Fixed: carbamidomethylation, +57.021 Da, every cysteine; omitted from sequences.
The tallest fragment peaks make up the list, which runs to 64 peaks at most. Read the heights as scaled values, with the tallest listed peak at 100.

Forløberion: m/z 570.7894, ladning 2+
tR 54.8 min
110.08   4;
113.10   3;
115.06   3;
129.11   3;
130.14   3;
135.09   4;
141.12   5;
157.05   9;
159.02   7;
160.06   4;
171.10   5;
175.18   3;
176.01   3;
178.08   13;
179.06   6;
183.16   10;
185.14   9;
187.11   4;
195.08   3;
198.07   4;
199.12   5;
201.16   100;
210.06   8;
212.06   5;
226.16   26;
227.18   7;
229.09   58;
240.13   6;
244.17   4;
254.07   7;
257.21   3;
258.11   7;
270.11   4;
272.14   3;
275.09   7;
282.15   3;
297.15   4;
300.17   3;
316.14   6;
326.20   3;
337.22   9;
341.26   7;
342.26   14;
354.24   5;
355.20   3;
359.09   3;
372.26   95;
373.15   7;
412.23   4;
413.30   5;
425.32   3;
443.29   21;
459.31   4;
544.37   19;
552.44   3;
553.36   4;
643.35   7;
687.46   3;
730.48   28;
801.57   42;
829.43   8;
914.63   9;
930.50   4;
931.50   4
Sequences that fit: {"LPTTLELGHC": 0.65, "none of these": 0.35}
Labelled peaks:
183.16,a2
829.43,y7
316.14,y2
413.30,b4
930.50,y8
110.08,H immonium

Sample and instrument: The proteins underwent trypsin digestion. Note that fragmentation was by HCD. Fragment masses are of low resolution, good to about 0.5 m/z.